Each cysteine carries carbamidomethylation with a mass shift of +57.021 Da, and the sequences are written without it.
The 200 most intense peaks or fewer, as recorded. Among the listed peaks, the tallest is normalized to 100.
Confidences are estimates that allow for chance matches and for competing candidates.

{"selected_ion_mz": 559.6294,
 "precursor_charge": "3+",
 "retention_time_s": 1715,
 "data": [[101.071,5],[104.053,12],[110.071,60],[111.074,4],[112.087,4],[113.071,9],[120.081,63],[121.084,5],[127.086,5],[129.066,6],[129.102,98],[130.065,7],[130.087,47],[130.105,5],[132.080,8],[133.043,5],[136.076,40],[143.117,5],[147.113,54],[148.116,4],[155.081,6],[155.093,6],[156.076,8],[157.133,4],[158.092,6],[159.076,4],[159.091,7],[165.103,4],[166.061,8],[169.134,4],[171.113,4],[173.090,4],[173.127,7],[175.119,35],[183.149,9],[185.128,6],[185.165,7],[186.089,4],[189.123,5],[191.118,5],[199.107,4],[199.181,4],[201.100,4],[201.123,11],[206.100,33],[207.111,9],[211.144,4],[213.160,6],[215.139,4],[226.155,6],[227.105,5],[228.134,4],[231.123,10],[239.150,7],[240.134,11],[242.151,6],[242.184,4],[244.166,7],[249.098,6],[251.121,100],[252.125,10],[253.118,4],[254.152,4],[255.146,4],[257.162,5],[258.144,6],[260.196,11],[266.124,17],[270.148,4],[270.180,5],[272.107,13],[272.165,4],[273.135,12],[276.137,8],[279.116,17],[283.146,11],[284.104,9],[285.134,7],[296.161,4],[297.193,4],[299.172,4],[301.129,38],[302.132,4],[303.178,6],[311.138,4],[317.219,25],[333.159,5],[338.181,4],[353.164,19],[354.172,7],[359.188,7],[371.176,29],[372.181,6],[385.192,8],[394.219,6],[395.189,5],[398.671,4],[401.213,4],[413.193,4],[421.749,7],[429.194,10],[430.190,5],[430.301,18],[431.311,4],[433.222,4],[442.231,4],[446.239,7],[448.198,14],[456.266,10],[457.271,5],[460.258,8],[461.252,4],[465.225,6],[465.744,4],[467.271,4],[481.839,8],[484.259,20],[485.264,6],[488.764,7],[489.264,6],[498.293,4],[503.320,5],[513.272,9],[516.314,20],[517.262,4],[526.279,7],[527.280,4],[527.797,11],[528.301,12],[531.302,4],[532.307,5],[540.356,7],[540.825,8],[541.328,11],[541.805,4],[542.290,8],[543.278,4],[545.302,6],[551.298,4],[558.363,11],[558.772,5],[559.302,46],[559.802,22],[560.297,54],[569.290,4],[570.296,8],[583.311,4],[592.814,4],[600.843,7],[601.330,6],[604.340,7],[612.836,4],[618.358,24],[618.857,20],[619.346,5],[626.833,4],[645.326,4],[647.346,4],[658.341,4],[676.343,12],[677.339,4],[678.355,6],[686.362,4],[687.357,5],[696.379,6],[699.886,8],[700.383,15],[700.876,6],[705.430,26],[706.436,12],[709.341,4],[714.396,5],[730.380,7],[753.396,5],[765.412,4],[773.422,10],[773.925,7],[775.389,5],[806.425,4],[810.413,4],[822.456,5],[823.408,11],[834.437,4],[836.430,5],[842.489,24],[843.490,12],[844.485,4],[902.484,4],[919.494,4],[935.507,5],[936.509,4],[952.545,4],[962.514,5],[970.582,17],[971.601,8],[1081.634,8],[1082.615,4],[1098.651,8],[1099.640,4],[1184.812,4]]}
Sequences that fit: {"MFYHQKHFQLGLK": "near certain, 99%"}
Modifications: none; Molecular formula: C80H117N21O17S; Monoisotopic mass: 1675.8657 Da; Explained intensity: 47%; Neutral mass: 1675.866 Da; Residues whose order the peaks leave open: F8-Q9
Fragment matches: imm. Q at 101.071 | imm. M at 104.053 | imm. H at 110.071 | imm. H+i at 111.074 | imm. F at 120.081 | imm. F+i at 121.084 | y(1)-H2O at 129.102 | y(1)-NH3 at 130.087 | y(1)-H2O+i at 130.105 | imm. Y at 136.076 | int LG-CO at 143.117 | y(1) at 147.113 | y(1)+i at 148.116 | int LG at 171.113 | int QL at 242.151 | y(2)-H2O at 242.184 | a(2) at 251.121 | a(2)+i at 252.125 | int QK at 257.162 | y(2) at 260.196 | int HQ at 266.124 | int YH-CO at 273.135 | int FQ at 276.137 | b(2) at 279.116 | int FY-CO at 283.146 | int HF at 285.134 | int QLG at 299.172 | int YH at 301.129 | int YH+i at 302.132 | int FY at 311.138 | y(3) at 317.219 | int HQK at 394.219 | int HFQ at 413.193 | y(7)(2+) at 421.749 | y(4) at 430.301 | int FQLG at 446.239 | int FYH at 448.198 | int HFQL at 526.279 | int HFQL+i at 527.280 | y(5)-NH3 at 541.328 | y(10)(2+) at 618.358 | y(10)(2+)+i at 618.857 | y(11)(2+) at 699.886 | y(6) at 705.430 | y(6)+i at 706.436 | b(11)(2+) at 709.341 | y(12)(2+) at 773.422 | y(12)(2+)+i at 773.925 | y(7) at 842.489 | y(7)+i at 843.490 | y(7)+2i at 844.485 | y(8) at 970.582 | y(9) at 1098.651

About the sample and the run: Sample details: run type: standard. For these spectra the fragmentation method was HCD. No biological sample was used; the peptides were synthesised.